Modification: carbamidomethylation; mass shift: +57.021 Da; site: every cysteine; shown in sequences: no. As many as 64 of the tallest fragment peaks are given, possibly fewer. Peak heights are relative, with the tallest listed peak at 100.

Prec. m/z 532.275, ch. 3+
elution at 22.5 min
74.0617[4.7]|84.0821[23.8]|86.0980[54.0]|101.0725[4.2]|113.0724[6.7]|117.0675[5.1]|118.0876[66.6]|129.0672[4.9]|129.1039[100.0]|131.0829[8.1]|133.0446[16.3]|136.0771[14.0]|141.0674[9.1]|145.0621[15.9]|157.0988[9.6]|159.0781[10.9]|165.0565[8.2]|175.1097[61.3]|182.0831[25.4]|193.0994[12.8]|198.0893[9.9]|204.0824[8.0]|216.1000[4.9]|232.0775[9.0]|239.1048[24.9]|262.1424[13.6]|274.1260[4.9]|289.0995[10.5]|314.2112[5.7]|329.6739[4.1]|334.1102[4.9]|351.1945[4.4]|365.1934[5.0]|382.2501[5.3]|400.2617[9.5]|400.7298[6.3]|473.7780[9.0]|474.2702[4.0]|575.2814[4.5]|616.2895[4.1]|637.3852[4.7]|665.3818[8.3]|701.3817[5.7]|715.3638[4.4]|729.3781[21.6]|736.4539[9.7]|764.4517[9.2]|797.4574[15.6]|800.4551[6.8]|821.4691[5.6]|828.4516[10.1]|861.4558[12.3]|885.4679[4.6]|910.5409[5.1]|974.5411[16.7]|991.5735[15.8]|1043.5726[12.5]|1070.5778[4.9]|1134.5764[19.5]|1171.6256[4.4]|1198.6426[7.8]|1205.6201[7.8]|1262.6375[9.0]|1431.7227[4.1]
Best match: GTKIKDAM(+15.99)ICAGASGV
Confidence: 99%
Molecular formula: C65H115N19O23S2
Share of listed intensity explained: 50%
Cleavages seen: 10 of 15
Cleavage: one end was not made by the enzyme
Interpreted peaks:
ion	m/z
imm T	74.0617
imm K-NH3	84.0821
imm L/I	86.0980
y1	118.0876
a2	131.0829
imm C(cam)	133.0446
b2-H2O	141.0674
y2-H2O	157.0988
b2	159.0781
y2	175.1097
int(GAS-H2O)	198.0893
int(GAS)	216.1000
y3	262.1424
int(CAG)	289.0995
int(DAM(+15.99))	334.1102
b4-H2O	382.2501
b4	400.2617
b8-CH4SO	797.4574
b8	861.4558
b9-CH4SO	910.5409
b9	974.5411
b10-CH4SO	1070.5778
b10	1134.5764
b12-CH4SO	1198.6426
b11	1205.6201
b12	1262.6375

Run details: Organism of origin: Malus domestica. The sample: extract: in-gel chymotrypsin digest. Proteins were cut into peptides with chymotrypsin. Acquisition instrument: Q Exactive.